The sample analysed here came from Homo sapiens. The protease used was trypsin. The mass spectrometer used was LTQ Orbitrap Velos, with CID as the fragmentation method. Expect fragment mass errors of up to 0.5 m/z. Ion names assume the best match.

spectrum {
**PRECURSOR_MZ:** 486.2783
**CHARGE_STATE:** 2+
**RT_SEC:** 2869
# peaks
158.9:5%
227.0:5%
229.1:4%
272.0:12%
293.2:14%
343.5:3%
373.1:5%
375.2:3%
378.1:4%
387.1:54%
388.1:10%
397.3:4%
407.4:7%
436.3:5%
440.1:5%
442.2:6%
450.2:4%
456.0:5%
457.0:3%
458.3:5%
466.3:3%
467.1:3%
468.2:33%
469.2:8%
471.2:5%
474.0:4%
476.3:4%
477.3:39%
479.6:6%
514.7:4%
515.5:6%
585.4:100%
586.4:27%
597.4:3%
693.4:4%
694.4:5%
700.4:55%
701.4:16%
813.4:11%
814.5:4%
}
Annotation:
ion	m/z
y3 +TVR	375.2
y5 +PL	585.4
y5 2+	293.2
y6 +D	700.4
y7 +L	813.4
y7 2+	407.4
b2 +TG	158.9
b3 +L	272.0
b4 +D	387.1
b6 +PL	597.4
y4-NH3	471.2
b5-H2O	466.3
precursor-H2O 2+	477.3
b4 iso1	388.1
y5 iso1	586.4
y6 iso1	701.4
y7 iso1	814.5
Top candidate: TGLDPLTVR (very high)
Formula: C42H74N12O14
Calculated monoisotopic mass: 970.5447 Da
Share of listed intensity explained: 73%
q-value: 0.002
Protein: Ribonuclease P protein subunit p25-like protein (RPP25L, Q8N5L8)
Measured neutral mass: 970.542 Da
Specificity: one end was not made by the enzyme